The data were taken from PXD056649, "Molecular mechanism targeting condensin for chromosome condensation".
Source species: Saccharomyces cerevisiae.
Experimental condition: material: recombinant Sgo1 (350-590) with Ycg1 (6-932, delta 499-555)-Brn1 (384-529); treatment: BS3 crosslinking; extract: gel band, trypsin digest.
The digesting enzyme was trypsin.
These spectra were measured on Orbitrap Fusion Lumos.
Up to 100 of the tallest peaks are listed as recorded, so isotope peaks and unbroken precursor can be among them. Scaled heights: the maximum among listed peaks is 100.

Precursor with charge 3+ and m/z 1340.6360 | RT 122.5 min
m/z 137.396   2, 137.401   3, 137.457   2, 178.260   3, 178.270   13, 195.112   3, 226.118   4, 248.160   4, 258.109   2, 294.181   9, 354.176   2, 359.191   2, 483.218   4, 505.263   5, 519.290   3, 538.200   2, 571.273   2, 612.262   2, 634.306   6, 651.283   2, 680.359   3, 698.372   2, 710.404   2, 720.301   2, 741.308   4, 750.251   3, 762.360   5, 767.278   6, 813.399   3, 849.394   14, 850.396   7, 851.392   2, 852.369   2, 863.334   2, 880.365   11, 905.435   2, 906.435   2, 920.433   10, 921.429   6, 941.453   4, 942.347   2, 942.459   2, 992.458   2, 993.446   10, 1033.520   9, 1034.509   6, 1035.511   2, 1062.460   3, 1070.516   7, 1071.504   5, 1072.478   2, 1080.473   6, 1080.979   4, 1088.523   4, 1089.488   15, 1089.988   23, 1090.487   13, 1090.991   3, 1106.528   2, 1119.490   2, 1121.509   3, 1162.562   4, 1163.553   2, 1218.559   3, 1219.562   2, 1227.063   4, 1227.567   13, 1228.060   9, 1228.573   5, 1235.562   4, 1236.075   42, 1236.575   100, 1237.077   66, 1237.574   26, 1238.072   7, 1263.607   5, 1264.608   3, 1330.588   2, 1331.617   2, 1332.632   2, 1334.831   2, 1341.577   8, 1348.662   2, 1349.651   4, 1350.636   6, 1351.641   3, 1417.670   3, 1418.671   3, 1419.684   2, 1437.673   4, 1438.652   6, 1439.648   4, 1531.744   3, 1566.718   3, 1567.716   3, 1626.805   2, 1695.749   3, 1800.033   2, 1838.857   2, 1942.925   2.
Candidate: ELVGDALDQFM(ox)ISLPPVPQQEEESSTELASQEQETK with an M+1 precursor
Conf.: almost certain, 99%
Elemental formula: C171H272N42O67S | Calculated monoisotopic mass: 4017.8889 Da | Backbone bonds with an ion: 21 of 35 | Protein match: RNA-binding protein SRO9 (SRO9, P25567) | Residues: 384-419 | Order not shown by the fragments: E1-L7, S13-L14, P15-V17, P18-E21, Q33-E34, T35-K36
Peak assignments: 195.112 [internal PP]; 226.118 [internal PQ]; 248.160 [y2]; 258.109 [internal QE]; 294.181 [internal PPV]; 354.176 [internal PQQ]; 359.191 [y3-H2O]; 483.218 [internal PQQE]; 505.263 [y4]; 519.290 [internal PPVPQ]; 538.200 [internal DQFM(ox)]; 612.262 [internal PQQEE]; 634.306 [y5]; 680.359 [b7-H2O]; 698.372 [b7]; 741.308 [internal PQQEEE]; 762.360 [y6]; 813.399 [b8]; 849.394 [y7]; 850.396 [y7 iso1]; 851.392 [y7 iso2]; 920.433 [y8]; 921.429 [y8 iso1]; 941.453 [b9]; 942.459 [b9 iso1]; 1033.520 [y9]; 1070.516 [b10-H2O]; 1071.504 [b10-NH3]; 1080.473 [y19-H2O++]; 1080.979 [y19-H2O++ iso1]; 1088.523 [b10]; 1089.488 [y19++]; 1089.988 [y19++ iso1]; 1090.487 [y19++ iso2]; 1090.991 [y19++ iso3]; 1162.562 [y10]; 1227.063 [y22-H2O++]; 1227.567 [y22-NH3++]; 1228.060 [y22-NH3++ iso1]; 1235.562 [b11]; 1236.075 [y22++]; 1236.575 [y22++ iso1]; 1237.077 [y22++ iso2]; 1237.574 [y22++ iso3]; 1263.607 [y11]; 1264.608 [y11 iso1]; 1331.617 [b12-NH3]; 1332.632 [y12-H2O]; 1348.662 [b12]; 1350.636 [y12]; 1351.641 [y12 iso1]; 1417.670 [b13-H2O]; 1418.671 [b13-H2O iso1]; 1419.684 [b13-H2O iso2]; 1437.673 [y13]; 1531.744 [b14-NH3]; 1566.718 [y14]; 1567.716 [y14 iso1]; 1695.749 [y15]